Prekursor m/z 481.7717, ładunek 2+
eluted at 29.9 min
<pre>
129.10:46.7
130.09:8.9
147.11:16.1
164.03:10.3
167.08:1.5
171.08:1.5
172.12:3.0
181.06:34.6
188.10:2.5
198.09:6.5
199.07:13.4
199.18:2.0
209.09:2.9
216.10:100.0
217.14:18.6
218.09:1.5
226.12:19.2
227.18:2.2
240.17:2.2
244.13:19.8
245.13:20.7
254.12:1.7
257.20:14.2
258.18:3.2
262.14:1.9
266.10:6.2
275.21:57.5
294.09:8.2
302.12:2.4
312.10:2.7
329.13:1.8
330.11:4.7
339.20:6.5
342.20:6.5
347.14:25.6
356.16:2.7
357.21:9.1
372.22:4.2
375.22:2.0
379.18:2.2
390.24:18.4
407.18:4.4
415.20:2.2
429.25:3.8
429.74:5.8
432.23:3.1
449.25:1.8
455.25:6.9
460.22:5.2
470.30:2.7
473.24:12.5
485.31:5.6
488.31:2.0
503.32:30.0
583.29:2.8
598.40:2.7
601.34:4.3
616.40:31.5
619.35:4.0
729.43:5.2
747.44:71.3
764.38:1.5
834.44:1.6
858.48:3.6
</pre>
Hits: {"SQMILDKK": "confident"}
Mods: none | Calculated mass: 961.5267 Da | Intensity explained: 80% | Backbone bonds with an ion: 6 of 7 | Organism: Homo sapiens | Neutral mass: 961.529 Da | Residues whose order the peaks leave open: S1-Q2
Ions assigned: {"129.10": "y1-H2O+", "130.09": "y1-NH3+", "147.11": "y1+", "188.10": "a2+", "198.09": "b2-H2O+", "199.07": "b2-NH3+", "199.18": "int. IL-CO", "216.10": "b2+", "217.14": "int. MI-CO", "227.18": "int. IL", "244.13": "int. DK", "245.13": "int. MI", "257.20": "y2-H2O+", "258.18": "y2-NH3+", "275.21": "y2+", "329.13": "b3-H2O+", "330.11": "b3-NH3+", "342.20": "int. ILD", "347.14": "b3+", "357.21": "int. LDK", "372.22": "y3-H2O+", "390.24": "y3+", "429.25": "y7-H2O++", "429.74": "y7-NH3++", "432.23": "a4+", "460.22": "b4+", "470.30": "int. ILDK", "473.24": "int. MILD", "485.31": "y4-H2O+", "503.32": "y4+", "598.40": "y5-H2O+", "616.40": "y5+", "729.43": "y6-H2O+", "747.44": "y6+", "858.48": "y7-NH3+"}

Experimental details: The biological source of the sample is Homo sapiens. The data were collected using HCD fragmentation.